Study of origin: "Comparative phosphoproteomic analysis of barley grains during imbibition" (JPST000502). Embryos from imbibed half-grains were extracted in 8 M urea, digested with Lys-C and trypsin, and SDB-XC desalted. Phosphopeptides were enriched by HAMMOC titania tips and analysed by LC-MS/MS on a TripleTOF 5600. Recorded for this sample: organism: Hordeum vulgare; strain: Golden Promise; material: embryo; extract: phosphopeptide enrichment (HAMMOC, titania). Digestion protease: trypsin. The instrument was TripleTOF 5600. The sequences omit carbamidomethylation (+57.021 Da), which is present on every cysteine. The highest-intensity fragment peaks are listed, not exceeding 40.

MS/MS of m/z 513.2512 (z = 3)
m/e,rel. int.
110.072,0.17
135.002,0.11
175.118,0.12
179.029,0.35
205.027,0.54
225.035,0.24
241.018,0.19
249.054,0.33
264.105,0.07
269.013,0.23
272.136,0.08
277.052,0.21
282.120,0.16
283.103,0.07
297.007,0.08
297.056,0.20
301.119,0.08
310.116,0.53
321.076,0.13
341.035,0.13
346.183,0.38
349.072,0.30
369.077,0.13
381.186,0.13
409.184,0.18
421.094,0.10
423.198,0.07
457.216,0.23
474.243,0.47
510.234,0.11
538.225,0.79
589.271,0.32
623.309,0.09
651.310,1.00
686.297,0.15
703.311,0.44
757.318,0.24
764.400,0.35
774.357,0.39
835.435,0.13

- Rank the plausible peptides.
  DGHVEILKY[+79.9663]DLR
Match probability: 98%

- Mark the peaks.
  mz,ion
110.072,Imm-H
175.118,y(1)
282.120,a(3)
310.116,b(3)
381.186,a(4)
409.184,b(4)
423.198,int GHVE
510.234,a(5)
538.225,b(5)
651.310,b(6)
757.318,y(5)-NH3
764.400,b(7)
774.357,y(5)

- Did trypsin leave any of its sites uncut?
  Missed cleavages: 1; C-terminal to K8.